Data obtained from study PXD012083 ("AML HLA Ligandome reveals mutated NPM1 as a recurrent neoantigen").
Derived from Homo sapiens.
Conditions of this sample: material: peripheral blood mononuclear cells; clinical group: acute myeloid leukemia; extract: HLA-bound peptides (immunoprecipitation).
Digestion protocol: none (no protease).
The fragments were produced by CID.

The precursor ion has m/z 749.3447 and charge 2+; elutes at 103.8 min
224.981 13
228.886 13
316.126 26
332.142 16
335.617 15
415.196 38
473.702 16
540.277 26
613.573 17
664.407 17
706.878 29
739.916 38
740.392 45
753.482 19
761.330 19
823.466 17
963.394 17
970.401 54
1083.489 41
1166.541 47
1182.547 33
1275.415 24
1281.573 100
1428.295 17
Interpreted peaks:
ion	m/z
y3 +DPT	332.14
y9	970.40
y10 +I	1083.49
y11 +V	1182.55
b2 +WE	316.13
b3 +V	415.20
b10	1166.54
b11 +D	1281.57
Hits:
- WEVISDEHGIDPT: good
Mods: none | Formula: C66H96N16O24 | Calculated mass: 1496.6783 Da | Intensity explained: 51% | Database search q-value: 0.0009 | Order not fixed by the main ion series: W1-E2, S5-I10, P12-T13